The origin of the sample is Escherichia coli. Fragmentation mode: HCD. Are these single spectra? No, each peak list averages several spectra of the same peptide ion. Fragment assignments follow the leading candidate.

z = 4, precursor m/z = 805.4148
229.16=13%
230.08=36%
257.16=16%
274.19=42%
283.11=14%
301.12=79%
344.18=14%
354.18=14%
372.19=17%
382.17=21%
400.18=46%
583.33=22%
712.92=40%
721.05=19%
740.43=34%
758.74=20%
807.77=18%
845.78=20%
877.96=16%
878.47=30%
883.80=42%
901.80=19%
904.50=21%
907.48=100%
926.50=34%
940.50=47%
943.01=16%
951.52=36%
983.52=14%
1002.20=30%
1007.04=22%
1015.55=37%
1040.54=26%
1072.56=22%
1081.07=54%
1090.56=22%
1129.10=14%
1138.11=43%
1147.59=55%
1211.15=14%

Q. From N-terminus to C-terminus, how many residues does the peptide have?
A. It has 29 residues.

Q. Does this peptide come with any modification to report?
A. No modification to report.

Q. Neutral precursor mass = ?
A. Neutral mass = 4 × (m/z − 1.00728) = 3217.630 Da.

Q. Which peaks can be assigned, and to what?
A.
274.19: y2+
712.92: y12++
951.52: y16++
1015.55: y17++
1081.07: y18++
721.05: y18+++
758.74: y19+++
1211.15: y20++
807.77: y20+++
845.78: y21+++
883.80: y22+++
907.48: y23+++
940.50: y24+++
1002.20: y27+++
1040.54: y28+++
400.18: b5+
257.16: y2-NH3+
943.01: y16-NH3++
1007.04: y17-NH3++
1072.56: y18-NH3++
1129.10: y19-NH3++
382.17: b5-H2O+
372.19: a5+
230.08: internal DGG
301.12: internal DGGA

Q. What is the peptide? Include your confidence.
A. VDGGAVANNFLMQFQSDILGTRVERPEVR
Estimated probability: 0.99
Other candidates: none close

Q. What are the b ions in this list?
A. b5.